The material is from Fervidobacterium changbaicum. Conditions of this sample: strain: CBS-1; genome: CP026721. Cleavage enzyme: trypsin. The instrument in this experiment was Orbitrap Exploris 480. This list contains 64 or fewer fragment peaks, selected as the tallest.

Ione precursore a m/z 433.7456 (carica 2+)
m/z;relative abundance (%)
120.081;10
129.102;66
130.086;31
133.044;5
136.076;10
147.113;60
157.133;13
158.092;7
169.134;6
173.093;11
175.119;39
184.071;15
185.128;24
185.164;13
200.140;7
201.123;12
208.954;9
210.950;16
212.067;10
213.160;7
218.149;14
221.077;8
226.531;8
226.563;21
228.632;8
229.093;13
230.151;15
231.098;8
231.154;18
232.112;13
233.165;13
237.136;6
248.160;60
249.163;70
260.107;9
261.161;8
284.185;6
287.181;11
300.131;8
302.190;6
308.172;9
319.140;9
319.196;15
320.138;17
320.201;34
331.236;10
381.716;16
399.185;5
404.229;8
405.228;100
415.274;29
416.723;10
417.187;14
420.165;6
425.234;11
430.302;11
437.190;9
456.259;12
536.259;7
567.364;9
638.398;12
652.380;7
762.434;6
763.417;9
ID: NNAHVLAK [99%]
Modified residues: none
Theoretical neutral mass: 865.4770 Da
Precursor mass error: -0.4 ppm
Residues the ladder does not order: none
Labelled peaks:
- y1-18, 129.102
- y1-17, 130.086
- y1, 147.113
- y2-18, 200.140
- y2-17, 201.123
- b2-17, 212.067
- y2, 218.149
- b2, 229.093
- y5(2+), 284.185
- b3, 300.131
- internal-AHV, 308.172
- y3, 331.236
- b4-17, 420.165
- parent-17(2+), 425.234
- y4, 430.302
- b4, 437.190
- b5, 536.259
- y5, 567.364
- y6, 638.398